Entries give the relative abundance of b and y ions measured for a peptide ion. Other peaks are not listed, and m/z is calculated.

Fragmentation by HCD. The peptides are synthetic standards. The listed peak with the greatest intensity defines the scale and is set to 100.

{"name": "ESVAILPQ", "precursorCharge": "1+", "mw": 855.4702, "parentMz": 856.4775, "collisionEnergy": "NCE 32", "x": [147.076, 217.082, 244.129, 316.150, 357.213, 387.187, 500.271, 613.356], "i": [11, 3, 100, 14, 19, 45, 26, 2], "label": ["y1", "b2", "y2", "b3", "y3", "b4", "b5", "b6"]}

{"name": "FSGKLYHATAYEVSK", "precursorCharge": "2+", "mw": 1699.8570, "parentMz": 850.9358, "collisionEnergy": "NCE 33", "x": [147.113, 234.145, 235.108, 333.213, 420.224, 452.737, 462.256, 503.254, 533.308, 538.780, 620.311, 625.319, 641.327, 684.833, 696.372, 705.375, 733.886, 734.367, 777.402, 797.404, 833.430, 868.441, 904.468, 1005.500, 1076.552, 1168.563, 1239.616, 1281.647, 1368.658, 1467.727], "i": [35, 100, 18, 44, 20, 5, 20, 24, 55, 19, 13, 12, 6, 34, 35, 10, 13, 10, 16, 28, 28, 39, 21, 66, 16, 36, 13, 26, 30, 16], "label": ["y1", "y2", "b2", "y3", "b4", "b8 2+", "y4", "y9 2+", "b5", "b10 2+", "b11 2+", "y5", "y11 2+", "b12 2+", "b6", "y12 2+", "y13 2+", "b13 2+", "y14 2+", "y7", "b7", "y8", "b8", "y9", "b10", "y10", "b11", "y11", "b12", "b13"]}

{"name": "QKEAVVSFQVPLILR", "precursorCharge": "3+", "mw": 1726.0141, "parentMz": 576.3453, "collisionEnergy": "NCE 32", "x": [175.119, 288.203, 306.216, 371.708, 401.287, 445.243, 457.241, 509.272, 514.371, 556.309, 611.424, 655.377, 710.492, 742.409, 838.551, 889.478, 985.619, 1017.536, 1072.651], "i": [9, 2, 25, 2, 6, 7, 1, 2, 7, 3, 100, 3, 21, 5, 14, 5, 3, 4, 3], "label": ["y1", "y2", "y5 2+", "b7 2+", "y3", "b8 2+", "b4", "b9 2+", "y4", "b5", "y5", "b6", "y6", "b7", "y7", "b8", "y8", "b9", "y9"]}

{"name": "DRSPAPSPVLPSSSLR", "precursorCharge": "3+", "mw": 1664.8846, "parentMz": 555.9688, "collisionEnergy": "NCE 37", "x": [175.119, 228.614, 264.132, 272.135, 288.203, 312.659, 323.680, 356.175, 359.167, 375.235, 380.222, 404.701, 454.235, 462.267, 527.257, 549.299, 624.310, 646.352, 711.342, 759.436, 808.395, 858.504, 907.463, 955.557, 1020.547, 1042.589], "i": [8, 1, 1, 2, 1, 3, 17, 3, 4, 2, 1, 7, 3, 7, 29, 20, 2, 100, 30, 20, 1, 6, 20, 6, 4, 2], "label": ["y1", "b4 2+", "b5 2+", "b2", "y2", "b6 2+", "y6 2+", "b7 2+", "b3", "y3", "y7 2+", "b8 2+", "b9 2+", "y4", "b5", "y5", "b6", "y6", "b7", "y7", "b8", "y8", "b9", "y9", "b10", "y10"]}

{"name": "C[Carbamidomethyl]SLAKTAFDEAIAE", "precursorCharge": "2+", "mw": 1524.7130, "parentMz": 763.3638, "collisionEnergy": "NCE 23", "x": [148.060, 219.098, 332.182, 403.219, 432.191, 497.737, 532.261, 560.286, 562.258, 597.777, 647.288, 654.319, 661.334, 689.837, 732.371, 794.357, 879.439, 994.466, 1094.536, 1123.509, 1165.573, 1194.546, 1307.630], "i": [23, 100, 18, 5, 6, 3, 2, 3, 38, 78, 4, 26, 2, 10, 5, 2, 4, 3, 2, 6, 1, 50, 14], "label": ["y1", "y2", "y3", "y4", "b4", "b9 2+", "y5", "b5", "b10 2+", "b11 2+", "y6", "b12 2+", "b6", "b13 2+", "b7", "y7", "b8", "b9", "y10", "b10", "y11", "b11", "b12"]}

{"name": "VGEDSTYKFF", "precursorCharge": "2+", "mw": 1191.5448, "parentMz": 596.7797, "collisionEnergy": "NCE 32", "x": [157.097, 166.086, 286.140, 313.155, 401.167, 441.250, 488.199, 589.246, 604.313, 705.361, 752.310, 792.393, 880.405, 907.420, 1027.473, 1036.462, 1093.484], "i": [84, 63, 23, 50, 29, 77, 4, 5, 39, 16, 7, 33, 8, 40, 14, 18, 100], "label": ["b2", "y1", "b3", "y2", "b4", "y3", "b5", "b6", "y4", "y5", "b7", "y6", "b8", "y7", "b9", "y8", "y9"]}

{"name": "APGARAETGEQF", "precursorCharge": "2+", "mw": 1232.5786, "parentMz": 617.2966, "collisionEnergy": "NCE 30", "x": [166.086, 169.097, 226.119, 294.145, 406.206, 453.257, 470.728, 534.757, 581.778, 653.337, 754.384, 811.406, 940.448, 1065.496, 1068.507], "i": [19, 13, 4, 22, 5, 4, 38, 37, 14, 18, 18, 21, 100, 11, 19], "label": ["y1", "b2", "b3", "y2", "b9 2+", "b5", "b10 2+", "b11 2+", "y11 2+", "b7", "b8", "b9", "b10", "y10", "b11"]}

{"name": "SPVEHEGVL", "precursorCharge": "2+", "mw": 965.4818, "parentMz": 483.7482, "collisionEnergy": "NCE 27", "x": [132.102, 185.092, 231.170, 284.160, 340.156, 368.667, 391.706, 413.203, 417.234, 418.201, 440.232, 550.262, 554.293, 679.305, 683.336, 736.326, 782.404, 835.394, 879.457], "i": [77, 33, 11, 8, 4, 44, 2, 5, 4, 25, 100, 12, 14, 11, 24, 75, 55, 76, 12], "label": ["y1", "b2", "y2", "b3", "b6 2+", "b7 2+", "y7 2+", "b4", "y4", "b8 2+", "y8 2+", "b5", "y5", "b6", "y6", "b7", "y7", "b8", "y8"]}

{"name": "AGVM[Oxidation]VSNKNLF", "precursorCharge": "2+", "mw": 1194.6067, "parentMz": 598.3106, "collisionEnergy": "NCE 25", "x": [166.086, 228.134, 279.170, 375.170, 402.208, 459.229, 474.238, 484.747, 515.771, 534.281, 722.383, 803.408, 821.452, 917.451, 968.487, 1030.535], "i": [46, 38, 28, 53, 23, 100, 27, 32, 80, 10, 51, 40, 30, 88, 33, 26], "label": ["y1", "b3", "y2", "b4", "b8 2+", "b9 2+", "b5", "y8 2+", "b10 2+", "y9 2+", "y6", "b8", "y7", "b9", "y8", "b10"]}

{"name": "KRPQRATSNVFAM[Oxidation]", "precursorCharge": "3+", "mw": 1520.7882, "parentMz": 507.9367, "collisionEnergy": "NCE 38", "x": [166.053, 237.090, 285.203, 333.712, 384.159, 463.270, 520.291, 569.826, 643.360, 678.878, 1039.576], "i": [100, 48, 9, 2, 3, 3, 99, 74, 73, 23, 1], "label": ["y1", "y2", "b2", "b5 2+", "y3", "b8 2+", "b9 2+", "b10 2+", "b11 2+", "b12 2+", "b9"]}